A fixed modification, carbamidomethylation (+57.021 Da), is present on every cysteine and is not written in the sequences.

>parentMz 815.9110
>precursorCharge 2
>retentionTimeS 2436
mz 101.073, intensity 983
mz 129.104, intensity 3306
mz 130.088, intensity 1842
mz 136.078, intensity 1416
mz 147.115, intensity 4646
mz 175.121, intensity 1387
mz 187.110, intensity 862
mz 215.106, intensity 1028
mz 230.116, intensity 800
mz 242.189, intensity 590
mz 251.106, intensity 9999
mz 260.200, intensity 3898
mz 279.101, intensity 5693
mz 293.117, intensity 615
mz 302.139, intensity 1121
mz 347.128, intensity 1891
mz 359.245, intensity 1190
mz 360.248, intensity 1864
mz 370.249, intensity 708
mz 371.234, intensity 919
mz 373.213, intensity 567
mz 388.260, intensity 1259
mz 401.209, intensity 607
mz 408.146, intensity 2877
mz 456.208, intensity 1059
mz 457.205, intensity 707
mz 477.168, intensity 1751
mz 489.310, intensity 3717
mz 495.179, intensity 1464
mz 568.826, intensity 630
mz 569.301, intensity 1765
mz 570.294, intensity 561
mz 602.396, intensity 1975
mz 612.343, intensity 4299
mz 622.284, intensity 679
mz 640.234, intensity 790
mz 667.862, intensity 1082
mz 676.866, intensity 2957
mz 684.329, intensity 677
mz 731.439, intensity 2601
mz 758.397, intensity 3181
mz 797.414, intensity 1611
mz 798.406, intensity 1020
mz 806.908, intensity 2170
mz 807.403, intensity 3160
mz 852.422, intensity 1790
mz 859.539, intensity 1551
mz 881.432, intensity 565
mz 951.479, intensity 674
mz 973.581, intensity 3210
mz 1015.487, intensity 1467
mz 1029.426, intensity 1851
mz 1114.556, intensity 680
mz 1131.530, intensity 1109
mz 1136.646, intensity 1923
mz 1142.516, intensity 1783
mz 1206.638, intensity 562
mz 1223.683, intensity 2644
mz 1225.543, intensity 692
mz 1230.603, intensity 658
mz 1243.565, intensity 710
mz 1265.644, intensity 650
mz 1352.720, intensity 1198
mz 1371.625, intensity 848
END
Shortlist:
1. DYESYNKEITQLK | 65%
2. DYESYNKELTQLK | 30%
Neutral mass: 1629.807 Da
Assignments (top candidate): a_2 251.11; b_2 279.10; y_1 147.12; y_10(2+) 612.34; y_2 260.20; y_4 489.31; y_1-H2O 129.10; y_8 973.58; y_12(2+) 758.40; parent-NH3(2+) 807.40; y_11(2+) 676.87; b_3 408.15; y_10 1223.68; y_6 731.44; parent-H2O(2+) 806.91; y_5 602.40; y_9 1136.65; b_8 1029.43; y_1-NH3 130.09; b_9 1142.52; b_4-H2O 477.17; y_7 859.54; b_4 495.18; immonium Y 136.08; y_3 388.26; y_11 1352.72; y_11-H2O(2+) 667.86; immonium Q 101.07; y_3-NH3 371.23; b_11 1371.63; int TQ 230.12; b_5-H2O 640.23; b_10 1243.57; y_3-H2O 370.25; b_10-H2O 1225.54; b_10(2+) 622.28; y_9(2+) 568.83; int YE 293.12; y_2-H2O 242.19

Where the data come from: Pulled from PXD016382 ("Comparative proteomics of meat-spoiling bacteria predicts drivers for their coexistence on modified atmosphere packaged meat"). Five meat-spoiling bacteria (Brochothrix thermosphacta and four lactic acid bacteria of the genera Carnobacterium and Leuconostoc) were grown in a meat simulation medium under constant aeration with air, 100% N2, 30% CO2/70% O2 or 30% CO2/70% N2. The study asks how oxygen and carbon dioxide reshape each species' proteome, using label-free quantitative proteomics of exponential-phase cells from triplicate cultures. Recorded for this sample: material: bacterial cells; medium: meat simulation medium; time: exponential growth phase. Protease for the digest: trypsin. MS/MS on Q Exactive HF-X, fragmentation by HCD.